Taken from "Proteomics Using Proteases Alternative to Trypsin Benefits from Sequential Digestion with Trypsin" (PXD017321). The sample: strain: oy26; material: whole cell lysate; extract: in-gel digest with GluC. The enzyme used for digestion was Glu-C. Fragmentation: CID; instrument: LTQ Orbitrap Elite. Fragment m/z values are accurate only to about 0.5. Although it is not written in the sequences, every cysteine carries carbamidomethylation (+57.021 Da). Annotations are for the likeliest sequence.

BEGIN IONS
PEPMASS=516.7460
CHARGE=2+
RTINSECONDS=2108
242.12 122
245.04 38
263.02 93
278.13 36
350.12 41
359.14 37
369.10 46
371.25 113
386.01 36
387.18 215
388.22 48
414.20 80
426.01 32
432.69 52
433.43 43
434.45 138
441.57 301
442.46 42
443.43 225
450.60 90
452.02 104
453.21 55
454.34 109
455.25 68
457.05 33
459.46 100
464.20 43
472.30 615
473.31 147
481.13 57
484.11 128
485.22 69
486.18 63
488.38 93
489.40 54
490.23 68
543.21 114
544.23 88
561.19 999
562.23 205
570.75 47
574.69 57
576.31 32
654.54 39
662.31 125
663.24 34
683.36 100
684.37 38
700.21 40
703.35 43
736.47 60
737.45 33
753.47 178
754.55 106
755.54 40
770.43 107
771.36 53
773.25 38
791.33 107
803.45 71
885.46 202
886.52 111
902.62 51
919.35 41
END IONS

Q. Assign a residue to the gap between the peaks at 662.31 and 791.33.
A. The gap amounts to 129.02; the matching residue is glutamate (E) at residue mass 129.04.

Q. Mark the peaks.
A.
263.02 → y2+
350.12 → y3+
464.20 → y4+
561.19 → y5+
662.31 → y6+
791.33 → y7+
919.35 → y8+
242.12 → b2+
371.25 → b3+
472.30 → b4+
683.36 → b6+
770.43 → b7+
885.46 → b8+
443.43 → b8++
245.04 → y2-H2O+
543.21 → y5-H2O+
773.25 → y7-H2O+
454.34 → b4-H2O+
753.47 → b7-NH3+
473.31 → b4+ isotope
562.23 → y5+ isotope
663.24 → y6+ isotope
684.37 → b6+ isotope
754.55 → b7-NH3+ isotope
771.36 → b7+ isotope
886.52 → b8+ isotope

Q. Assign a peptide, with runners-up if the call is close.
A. LKETPNSDE [very high, 99%]

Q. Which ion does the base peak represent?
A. The ion y5+ gives the peak at m/z 561.19; it corresponds to the last 5 residues (PNSDE), charge 1+.

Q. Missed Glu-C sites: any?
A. Yes, 1; the enzyme did not cut after E3.

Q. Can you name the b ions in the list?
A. b2, b3, b4, b6, b7 and b8.

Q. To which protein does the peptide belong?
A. Putative acyl-CoA-binding protein (SPBC1539.06, Q9Y7Z3), residues 15 to 23.